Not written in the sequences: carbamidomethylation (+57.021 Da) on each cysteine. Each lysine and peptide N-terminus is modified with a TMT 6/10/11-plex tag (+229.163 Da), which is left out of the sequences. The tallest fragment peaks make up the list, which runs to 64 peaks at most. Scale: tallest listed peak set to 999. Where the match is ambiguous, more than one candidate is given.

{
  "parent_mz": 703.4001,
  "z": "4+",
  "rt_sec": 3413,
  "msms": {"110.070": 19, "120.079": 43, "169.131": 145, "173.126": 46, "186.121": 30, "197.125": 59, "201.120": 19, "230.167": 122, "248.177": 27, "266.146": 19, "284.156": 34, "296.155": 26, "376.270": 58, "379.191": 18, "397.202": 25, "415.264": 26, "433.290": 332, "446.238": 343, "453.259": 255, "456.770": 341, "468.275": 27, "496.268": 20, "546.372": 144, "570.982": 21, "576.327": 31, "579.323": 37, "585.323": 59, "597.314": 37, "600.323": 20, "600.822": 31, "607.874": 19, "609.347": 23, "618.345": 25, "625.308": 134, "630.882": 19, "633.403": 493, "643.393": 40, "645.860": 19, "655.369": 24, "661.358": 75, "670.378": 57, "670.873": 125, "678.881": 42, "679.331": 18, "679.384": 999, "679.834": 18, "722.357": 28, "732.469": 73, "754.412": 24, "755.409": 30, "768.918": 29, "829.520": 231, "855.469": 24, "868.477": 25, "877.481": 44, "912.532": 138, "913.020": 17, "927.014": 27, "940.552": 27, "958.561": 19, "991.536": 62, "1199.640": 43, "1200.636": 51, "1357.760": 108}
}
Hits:
#1 TDPSRKVDPPTTVEPVSLGK (0.99)
Calculated monoisotopic mass: 2809.6158 Da
Matched intensity: 79%
Cleavages seen: 10 of 19
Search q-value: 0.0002
Organism: Mus musculus
Observed mass: 2809.571 Da
Matched peaks:
- 169.131: PV-CO internal
- 173.126: TV-CO internal
- 197.125: PV internal
- 201.120: TV internal
- 230.167: cleaved tag
- 266.146: PVS-H2O internal
- 284.156: PVS internal
- 296.155: PPT internal
- 376.270: y1
- 397.202: PPTT internal
- 415.264: y6^2
- 433.290: y2
- 446.238: b2
- 453.259: b8^3
- 496.268: PPTTV internal
- 546.372: y3
- 585.323: b12^3
- 618.345: b13^3
- 625.308: PPTTVE internal
- 633.403: y4
- 661.358: b14^3
- 670.378: b8-H2O^2
- 670.873: b8-NH3^2
- 679.384: b8^2
- 732.469: y5
- 829.520: y6
- 868.477: b12-H2O^2
- 877.481: b12^2
- 912.532: PSRKVD internal
- 927.014: b13^2
- 940.552: y7-H2O
- 958.561: y7
- 991.536: b14^2
- 1357.760: b8

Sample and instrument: Sample source (organism): Mus musculus. The study tests whether sitagliptin, an antidiabetic drug, reduces L-dopa-induced dyskinesia in a mouse model of Parkinson's disease made by unilateral 6-OHDA lesion. Lesioned mice received L-dopa with vehicle or with sitagliptin for 11 days, and striatal proteomes were compared by TMT 11-plex labelling with high-pH fractionation. Conditions of this sample: run type: fraction series; material: striatum; mixed conditions: vehicle + L-dopa and sitagliptin + L-dopa; fraction: fraction 05. The peptides result from digestion with trypsin. Instrument used: Orbitrap Exploris 240. Fragmentation used: HCD.